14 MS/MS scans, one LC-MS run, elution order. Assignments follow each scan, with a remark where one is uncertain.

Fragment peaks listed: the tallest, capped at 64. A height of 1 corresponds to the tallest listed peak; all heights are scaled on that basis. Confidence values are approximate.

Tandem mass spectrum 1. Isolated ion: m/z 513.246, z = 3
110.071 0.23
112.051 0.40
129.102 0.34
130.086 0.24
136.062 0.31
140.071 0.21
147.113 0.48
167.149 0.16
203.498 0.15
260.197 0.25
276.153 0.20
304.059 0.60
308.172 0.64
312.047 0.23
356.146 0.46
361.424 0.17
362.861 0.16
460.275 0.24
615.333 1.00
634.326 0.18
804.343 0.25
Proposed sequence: not identified

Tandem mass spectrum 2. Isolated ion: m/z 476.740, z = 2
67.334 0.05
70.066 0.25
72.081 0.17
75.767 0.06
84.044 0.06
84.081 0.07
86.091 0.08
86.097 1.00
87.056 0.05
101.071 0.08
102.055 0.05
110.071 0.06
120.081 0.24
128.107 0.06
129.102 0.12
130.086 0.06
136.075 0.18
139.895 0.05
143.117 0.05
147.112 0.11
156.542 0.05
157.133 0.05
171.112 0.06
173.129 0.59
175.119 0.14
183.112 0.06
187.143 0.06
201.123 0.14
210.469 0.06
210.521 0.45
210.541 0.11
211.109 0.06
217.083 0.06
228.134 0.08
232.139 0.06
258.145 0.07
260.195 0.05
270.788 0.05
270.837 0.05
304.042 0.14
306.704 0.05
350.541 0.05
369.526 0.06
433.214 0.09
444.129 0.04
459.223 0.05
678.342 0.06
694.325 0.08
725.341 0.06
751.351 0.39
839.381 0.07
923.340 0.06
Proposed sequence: unknown

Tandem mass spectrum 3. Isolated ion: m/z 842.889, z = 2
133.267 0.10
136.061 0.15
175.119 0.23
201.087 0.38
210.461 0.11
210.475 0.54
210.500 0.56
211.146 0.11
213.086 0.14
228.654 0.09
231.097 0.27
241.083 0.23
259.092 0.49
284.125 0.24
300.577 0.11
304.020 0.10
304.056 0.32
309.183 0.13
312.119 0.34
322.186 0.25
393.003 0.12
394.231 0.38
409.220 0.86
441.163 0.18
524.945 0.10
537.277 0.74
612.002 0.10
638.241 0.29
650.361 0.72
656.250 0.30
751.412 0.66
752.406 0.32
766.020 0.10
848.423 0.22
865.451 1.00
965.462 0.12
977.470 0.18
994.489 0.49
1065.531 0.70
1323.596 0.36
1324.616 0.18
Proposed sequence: not identified

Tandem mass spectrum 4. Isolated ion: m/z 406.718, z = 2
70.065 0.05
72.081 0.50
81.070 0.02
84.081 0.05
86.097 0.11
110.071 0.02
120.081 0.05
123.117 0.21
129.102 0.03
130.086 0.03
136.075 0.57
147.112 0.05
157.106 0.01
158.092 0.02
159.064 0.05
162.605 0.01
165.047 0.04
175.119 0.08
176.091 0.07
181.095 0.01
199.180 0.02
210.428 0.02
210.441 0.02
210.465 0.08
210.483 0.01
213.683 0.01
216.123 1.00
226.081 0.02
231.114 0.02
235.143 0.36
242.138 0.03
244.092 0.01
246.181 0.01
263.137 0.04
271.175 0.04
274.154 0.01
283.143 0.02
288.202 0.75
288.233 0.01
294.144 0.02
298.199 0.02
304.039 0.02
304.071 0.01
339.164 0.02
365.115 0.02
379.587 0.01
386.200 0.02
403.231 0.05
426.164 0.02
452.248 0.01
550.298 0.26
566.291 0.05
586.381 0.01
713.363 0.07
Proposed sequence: no confident match

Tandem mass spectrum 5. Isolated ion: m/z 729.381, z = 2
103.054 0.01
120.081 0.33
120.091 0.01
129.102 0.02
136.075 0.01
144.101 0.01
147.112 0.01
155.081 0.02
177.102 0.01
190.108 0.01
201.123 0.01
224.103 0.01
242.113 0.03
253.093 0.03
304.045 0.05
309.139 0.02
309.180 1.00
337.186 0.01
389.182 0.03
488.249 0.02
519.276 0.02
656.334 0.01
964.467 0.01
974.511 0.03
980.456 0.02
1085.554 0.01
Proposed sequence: unidentified

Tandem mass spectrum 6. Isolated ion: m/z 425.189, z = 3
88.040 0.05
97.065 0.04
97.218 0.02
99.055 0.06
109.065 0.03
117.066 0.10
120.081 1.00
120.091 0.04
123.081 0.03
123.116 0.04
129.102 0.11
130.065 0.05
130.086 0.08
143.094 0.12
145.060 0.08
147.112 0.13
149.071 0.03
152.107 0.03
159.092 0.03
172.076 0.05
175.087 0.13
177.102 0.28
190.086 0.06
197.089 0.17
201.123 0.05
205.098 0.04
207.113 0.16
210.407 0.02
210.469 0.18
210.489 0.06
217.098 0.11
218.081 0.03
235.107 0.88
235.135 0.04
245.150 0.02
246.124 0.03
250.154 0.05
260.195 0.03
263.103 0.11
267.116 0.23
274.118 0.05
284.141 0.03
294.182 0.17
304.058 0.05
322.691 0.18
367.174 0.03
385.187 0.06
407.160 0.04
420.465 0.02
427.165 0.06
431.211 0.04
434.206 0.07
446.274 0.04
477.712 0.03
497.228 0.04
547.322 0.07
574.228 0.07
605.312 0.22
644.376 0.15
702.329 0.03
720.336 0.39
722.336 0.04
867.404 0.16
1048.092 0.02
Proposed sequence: none found

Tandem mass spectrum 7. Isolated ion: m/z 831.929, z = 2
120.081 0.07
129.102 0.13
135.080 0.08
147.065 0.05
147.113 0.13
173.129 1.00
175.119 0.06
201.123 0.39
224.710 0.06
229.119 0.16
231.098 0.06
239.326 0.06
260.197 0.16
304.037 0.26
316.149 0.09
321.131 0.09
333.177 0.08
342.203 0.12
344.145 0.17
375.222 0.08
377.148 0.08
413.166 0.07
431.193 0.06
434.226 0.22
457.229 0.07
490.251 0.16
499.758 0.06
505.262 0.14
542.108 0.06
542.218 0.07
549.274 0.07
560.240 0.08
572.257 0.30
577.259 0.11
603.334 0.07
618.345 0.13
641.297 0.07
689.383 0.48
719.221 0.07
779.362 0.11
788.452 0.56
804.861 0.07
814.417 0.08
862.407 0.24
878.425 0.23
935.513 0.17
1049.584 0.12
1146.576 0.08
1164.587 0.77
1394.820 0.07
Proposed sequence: no peptide assigned

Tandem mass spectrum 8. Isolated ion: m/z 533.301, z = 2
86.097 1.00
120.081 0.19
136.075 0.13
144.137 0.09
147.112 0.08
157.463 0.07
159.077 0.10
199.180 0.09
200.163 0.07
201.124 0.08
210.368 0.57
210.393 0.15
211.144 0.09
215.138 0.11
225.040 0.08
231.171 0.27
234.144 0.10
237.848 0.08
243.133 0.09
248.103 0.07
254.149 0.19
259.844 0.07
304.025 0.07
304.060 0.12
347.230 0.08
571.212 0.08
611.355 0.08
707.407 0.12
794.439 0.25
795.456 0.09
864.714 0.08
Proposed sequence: no peptide assigned

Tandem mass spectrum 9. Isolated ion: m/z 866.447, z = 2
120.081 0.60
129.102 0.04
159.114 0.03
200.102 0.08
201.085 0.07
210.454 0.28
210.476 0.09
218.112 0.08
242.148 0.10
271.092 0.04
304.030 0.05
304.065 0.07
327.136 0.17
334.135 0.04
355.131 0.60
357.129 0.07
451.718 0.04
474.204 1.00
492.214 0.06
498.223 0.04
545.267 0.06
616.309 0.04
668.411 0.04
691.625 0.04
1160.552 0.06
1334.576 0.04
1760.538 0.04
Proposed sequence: not identified

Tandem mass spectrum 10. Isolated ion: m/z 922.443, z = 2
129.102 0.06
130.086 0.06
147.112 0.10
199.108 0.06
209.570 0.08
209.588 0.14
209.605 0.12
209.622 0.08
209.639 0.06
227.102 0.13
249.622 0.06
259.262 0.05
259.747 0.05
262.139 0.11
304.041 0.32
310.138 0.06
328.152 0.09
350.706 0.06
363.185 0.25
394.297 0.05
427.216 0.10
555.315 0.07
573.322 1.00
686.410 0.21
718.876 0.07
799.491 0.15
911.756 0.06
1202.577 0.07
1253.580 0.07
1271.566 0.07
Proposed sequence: none found

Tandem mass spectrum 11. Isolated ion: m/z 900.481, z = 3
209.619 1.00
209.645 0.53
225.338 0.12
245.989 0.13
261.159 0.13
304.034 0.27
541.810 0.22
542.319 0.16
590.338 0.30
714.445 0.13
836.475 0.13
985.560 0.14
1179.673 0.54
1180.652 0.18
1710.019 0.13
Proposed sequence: LSDLTGNTNFLTAATPPPAVATLSAQK, 60%
Annotation:
y10: 985.560
y11^2: 541.810
y12: 1179.673
y12^2: 590.338

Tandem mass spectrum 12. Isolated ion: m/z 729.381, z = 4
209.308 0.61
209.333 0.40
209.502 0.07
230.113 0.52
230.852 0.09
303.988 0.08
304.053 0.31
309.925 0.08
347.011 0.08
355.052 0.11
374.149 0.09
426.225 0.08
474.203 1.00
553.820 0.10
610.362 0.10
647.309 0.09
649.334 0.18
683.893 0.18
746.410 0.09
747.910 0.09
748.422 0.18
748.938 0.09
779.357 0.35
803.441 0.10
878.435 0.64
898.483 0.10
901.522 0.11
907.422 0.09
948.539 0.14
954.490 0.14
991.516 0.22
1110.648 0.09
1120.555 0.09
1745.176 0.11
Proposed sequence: unknown

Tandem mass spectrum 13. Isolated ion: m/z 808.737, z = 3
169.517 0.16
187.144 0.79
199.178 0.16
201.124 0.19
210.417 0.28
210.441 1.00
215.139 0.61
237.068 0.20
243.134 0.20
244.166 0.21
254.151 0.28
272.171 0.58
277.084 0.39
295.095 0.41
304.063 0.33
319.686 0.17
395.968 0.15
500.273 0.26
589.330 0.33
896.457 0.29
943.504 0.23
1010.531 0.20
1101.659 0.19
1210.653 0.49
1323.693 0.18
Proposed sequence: none found

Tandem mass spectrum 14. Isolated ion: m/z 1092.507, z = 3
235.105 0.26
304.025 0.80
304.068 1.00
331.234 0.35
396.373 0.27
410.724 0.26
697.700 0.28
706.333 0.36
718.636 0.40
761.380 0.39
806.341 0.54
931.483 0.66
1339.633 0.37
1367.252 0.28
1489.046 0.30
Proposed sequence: ESLNVYPGPYFEDLDDSFQQGLDEWLAK, 60%
Annotation:
y3: 331.234
y6: 761.380
y8: 931.483
b6: 706.333

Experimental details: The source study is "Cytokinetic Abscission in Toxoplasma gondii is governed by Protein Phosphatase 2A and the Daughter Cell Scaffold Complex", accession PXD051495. Sample origin: Toxoplasma gondii. The study characterizes a predicted protein phosphatase 2A complex (PP2A-2) and Daughter Cell Scaffold proteins needed for cytokinetic abscission in Toxoplasma gondii tachyzoites. Co-immunoprecipitation of epitope-tagged PP2A-A2 (myc) and PP2A-C2 (Ty) from conditional knockdown strains, with the parental DiCre strain as control, was analysed by mass spectrometry to find interacting partners, in one biological replicate; the soluble input fraction was also analysed. Proteins were subjected to digestion with trypsin. Spectrometer: Q Exactive HF.